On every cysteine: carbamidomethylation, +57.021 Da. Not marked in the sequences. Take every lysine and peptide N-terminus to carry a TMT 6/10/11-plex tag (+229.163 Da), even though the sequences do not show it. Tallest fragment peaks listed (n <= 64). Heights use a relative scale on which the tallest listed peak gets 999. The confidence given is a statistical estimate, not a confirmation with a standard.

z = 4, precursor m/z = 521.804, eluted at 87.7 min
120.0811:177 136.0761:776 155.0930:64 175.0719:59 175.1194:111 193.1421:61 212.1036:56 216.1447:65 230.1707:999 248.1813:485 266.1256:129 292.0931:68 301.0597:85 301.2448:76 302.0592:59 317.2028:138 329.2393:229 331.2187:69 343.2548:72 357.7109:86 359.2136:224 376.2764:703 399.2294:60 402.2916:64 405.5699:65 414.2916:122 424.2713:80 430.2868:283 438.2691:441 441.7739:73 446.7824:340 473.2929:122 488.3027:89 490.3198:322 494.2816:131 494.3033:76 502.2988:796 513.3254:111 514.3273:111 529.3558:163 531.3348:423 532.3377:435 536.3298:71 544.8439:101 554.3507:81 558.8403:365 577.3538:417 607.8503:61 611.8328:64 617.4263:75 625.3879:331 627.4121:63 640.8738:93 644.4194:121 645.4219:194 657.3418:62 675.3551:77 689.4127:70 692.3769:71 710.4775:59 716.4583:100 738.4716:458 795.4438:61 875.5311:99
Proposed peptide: VPQAIHQLYLDSNK
ID confidence: 99%
Elemental formula: C89[13C]8H156N22[15N]2O26 | Theoretical neutral mass: 2083.1832 Da | Bonds covered: 11 of 13 | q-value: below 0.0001 | Taxon: Mus musculus | Measured neutral mass: 2083.187 Da | Residues the ladder does not order: P2-Q3, Y9-L10
Interpreted peaks:
- 230.1707: whole tag
- 502.2988: b7++
- 136.0761: imm(Y)
- 376.2764: y1
- 738.4716: b5
- 438.2691: b6++
- 577.3538: y3
- 558.8403: b8++
- 625.3879: b4
- 490.3198: y2
- 329.2393: b1
- 266.1256: int(HQ)
- 473.2929: y2-NH3
- 875.5311: b6
- 554.3507: b3
- 675.3551: y4-NH3
- 301.2448: a1
- 692.3769: y4
- 710.4775: a5

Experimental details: Source species: Mus musculus. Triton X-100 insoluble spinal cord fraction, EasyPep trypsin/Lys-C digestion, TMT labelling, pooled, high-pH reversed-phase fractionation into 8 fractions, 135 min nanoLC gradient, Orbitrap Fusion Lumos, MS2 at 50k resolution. Sample conditions: material: spinal cord, Triton X-100 insoluble fraction; extract: 0.5% Triton X-100 insoluble fraction. Cleavage enzyme: trypsin. What were the spectra measured on? Orbitrap Fusion Lumos.